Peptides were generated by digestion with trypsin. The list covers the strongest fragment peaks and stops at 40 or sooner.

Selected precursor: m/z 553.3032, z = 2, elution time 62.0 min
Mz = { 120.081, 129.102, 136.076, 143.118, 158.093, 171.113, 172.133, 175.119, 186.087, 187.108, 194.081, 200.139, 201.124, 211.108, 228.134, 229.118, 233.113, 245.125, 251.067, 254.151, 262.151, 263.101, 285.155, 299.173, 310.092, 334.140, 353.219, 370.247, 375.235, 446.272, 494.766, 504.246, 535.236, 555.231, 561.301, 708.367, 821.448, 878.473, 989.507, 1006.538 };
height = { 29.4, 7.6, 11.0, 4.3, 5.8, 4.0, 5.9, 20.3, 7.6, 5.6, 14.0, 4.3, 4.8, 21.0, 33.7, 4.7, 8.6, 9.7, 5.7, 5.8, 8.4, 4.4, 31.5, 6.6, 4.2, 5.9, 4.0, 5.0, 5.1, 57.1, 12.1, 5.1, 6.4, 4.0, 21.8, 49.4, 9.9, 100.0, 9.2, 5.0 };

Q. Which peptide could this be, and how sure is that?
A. VQGIFDAISR
Assignment confidence: near certain
Other possibilities: n/a

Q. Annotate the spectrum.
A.
immonium F	120.081
internal-GI-CO	143.118
y1-NH3	158.093
internal-GI	171.113
y1	175.119
internal-QG	186.087
a2	200.139
internal-IS	201.124
b2-NH3	211.108
b2	228.134
y2-NH3	245.125
y2	262.151
internal-FD	263.101
b3	285.155
internal-QGI	299.173
internal-FDA	334.140
y3	375.235
y4	446.272
y9-H2O 2+	494.766
y5	561.301
y6	708.367
y7	821.448
y8	878.473
y9-NH3	989.507
y9	1006.538